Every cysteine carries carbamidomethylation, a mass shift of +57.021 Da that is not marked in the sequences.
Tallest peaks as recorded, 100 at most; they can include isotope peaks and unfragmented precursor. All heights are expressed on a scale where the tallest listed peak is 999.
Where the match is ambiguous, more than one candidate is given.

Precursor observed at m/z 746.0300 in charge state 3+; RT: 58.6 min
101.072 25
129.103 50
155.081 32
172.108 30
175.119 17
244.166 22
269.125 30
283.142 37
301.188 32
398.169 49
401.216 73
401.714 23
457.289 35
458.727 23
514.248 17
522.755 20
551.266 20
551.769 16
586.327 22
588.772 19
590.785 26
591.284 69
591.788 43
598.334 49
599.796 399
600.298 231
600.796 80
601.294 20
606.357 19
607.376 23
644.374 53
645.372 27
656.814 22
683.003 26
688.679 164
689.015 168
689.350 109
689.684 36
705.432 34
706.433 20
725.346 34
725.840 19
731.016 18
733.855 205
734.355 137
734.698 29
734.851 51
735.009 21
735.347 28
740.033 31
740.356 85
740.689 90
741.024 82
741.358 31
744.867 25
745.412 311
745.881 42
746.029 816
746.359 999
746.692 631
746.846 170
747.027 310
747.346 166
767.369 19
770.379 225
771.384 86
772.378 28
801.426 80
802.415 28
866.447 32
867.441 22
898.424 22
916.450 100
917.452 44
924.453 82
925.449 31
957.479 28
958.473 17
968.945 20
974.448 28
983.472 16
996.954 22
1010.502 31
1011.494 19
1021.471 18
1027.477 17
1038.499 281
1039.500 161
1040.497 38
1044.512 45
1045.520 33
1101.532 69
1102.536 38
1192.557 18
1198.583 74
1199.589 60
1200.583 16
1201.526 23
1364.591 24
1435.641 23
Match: GDVGIRGDPGNPGQDSQERGPK, 99%
PTMs: none; Molecular formula: C90H146N32O35; Calculated monoisotopic mass: 2235.0628 Da; Mass error: +2.4 ppm; Backbone bonds with an ion: 13 of 21; Source protein: Collagen alpha-3(VI) chain (COL6A3, P12111); Protein's organism: Homo sapiens; Residues whose order the peaks leave open: G1-D2, V3-R6, G7-D8, P9-G10, S16-Q17, P21-K22
Fragment matches: immonium Q at 101.07 | y(1)-H2O at 129.10 | int. PG at 155.08 | y(2) at 244.17 | int. PGN at 269.13 | int. PGQ at 283.14 | y(3) at 301.19 | int. PGQD at 398.17 | y(7)^2 at 401.22 | y(7)^2 isotope at 401.71 | y(4) at 457.29 | y(8)^2 at 458.73 | y(9)-NH3^2 at 514.25 | y(9)^2 at 522.76 | y(10)^2 at 551.27 | y(10)^2 isotope at 551.77 | y(5) at 586.33 | y(11)-H2O^2 at 590.79 | y(11)-NH3^2 at 591.28 | y(11)-NH3^2 isotope at 591.79 | b(6) at 598.33 | y(11)^2 at 599.80 | y(11)^2 isotope at 600.30 | y(11)^2 2nd isotope at 600.80 | y(11)^2 3rd isotope at 601.29 | y(12)^2 at 656.81 | y(20)^3 at 688.68 | y(20)^3 isotope at 689.02 | y(20)^3 2nd isotope at 689.35 | y(20)^3 3rd isotope at 689.68 | y(14)-NH3^2 at 725.35 | y(14)^2 at 733.86 | y(14)^2 isotope at 734.36 | y(14)^2 2nd isotope at 734.85 | y(14)^2 3rd isotope at 735.35 | precursor-H2O^3 at 740.03 | precursor-NH3^3 at 740.36 | precursor-NH3^3 isotope at 740.69 | precursor-NH3^3 2nd isotope at 741.02 | precursor-NH3^3 3rd isotope at 741.36 | precursor^3 at 746.03 | precursor^3 isotope at 746.36 | precursor^3 2nd isotope at 746.69 | precursor^3 3rd isotope at 747.03 | b(8) at 770.38 | b(8) isotope at 771.38 | y(7) at 801.43 | y(8)-H2O at 898.42 | y(8) at 916.45 | y(8) isotope at 917.45 | b(10) at 924.45 | b(10) isotope at 925.45 | b(20)^2 at 996.95 | a(11) at 1010.50 | b(11)-NH3 at 1021.47 | y(9)-NH3 at 1027.48 | b(11) at 1038.50 | b(11) isotope at 1039.50 | b(11) 2nd isotope at 1040.50 | y(9) at 1044.51 | y(9) isotope at 1045.52 | y(10) at 1101.53 | y(10) isotope at 1102.54 | b(13) at 1192.56 | y(11) at 1198.58 | y(11) isotope at 1199.59 | y(11) 2nd isotope at 1200.58 | b(15) at 1435.64

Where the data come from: The sample originates from Homo sapiens. Experimental condition: material: cells; extract: HLA class I bound peptides (immunoprecipitation); fraction: SCX fraction 2. Fragmentation was done with HCD.